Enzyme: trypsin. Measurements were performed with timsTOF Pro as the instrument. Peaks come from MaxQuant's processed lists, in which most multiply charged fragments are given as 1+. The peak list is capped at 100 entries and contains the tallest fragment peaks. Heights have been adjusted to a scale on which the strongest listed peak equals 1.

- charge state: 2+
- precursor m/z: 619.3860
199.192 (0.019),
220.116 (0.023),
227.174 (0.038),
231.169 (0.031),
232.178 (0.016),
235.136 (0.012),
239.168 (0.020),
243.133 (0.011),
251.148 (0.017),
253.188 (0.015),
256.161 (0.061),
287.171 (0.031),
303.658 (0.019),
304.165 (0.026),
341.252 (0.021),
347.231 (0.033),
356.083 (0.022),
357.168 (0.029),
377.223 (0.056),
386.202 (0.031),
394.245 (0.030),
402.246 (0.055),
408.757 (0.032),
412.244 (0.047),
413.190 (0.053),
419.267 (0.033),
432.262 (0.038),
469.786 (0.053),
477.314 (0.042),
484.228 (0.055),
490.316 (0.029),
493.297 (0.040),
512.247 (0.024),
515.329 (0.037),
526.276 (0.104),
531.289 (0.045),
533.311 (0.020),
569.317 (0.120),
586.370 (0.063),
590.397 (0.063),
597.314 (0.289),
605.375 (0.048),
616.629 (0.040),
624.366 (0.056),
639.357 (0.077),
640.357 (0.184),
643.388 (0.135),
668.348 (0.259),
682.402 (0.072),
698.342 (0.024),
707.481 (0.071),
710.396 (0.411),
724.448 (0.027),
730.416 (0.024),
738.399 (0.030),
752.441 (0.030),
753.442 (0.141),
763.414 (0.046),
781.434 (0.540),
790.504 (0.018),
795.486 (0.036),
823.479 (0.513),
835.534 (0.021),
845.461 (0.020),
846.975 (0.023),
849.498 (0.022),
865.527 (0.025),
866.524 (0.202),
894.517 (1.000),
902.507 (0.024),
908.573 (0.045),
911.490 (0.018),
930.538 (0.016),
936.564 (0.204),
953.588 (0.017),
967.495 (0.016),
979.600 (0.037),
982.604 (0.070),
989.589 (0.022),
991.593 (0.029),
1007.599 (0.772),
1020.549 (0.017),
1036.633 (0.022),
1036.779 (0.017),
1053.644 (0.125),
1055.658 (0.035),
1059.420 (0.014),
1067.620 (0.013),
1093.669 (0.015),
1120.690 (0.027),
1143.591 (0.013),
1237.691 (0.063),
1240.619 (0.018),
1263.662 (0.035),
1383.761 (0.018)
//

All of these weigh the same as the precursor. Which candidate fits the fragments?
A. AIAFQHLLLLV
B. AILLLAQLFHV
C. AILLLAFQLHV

AIAFQHLLLLV, listed as A. Tally of matched b and y ions: 12 for A, 2 for B and 2 for C.

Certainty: high
Peaks accounted for: LL internal = 227.174, y(2) = 231.169, HL internal = 251.148, b(3) = 256.161, FQH internal = 413.190, HLLL internal = 477.314, AFQH internal = 484.228, FQHL internal = 526.276, b(5) = 531.289, a(6) = 640.357, b(6) = 668.348, y(6) = 707.481, a(7) = 753.442, b(7)-H2O = 763.414, b(7) = 781.434, y(7) = 835.534, a(8) = 866.524, b(8) = 894.517, a(9) = 979.600, y(8) = 982.604, b(9)-H2O = 989.589, b(9) = 1007.599, y(9) = 1053.644, b(10) = 1120.690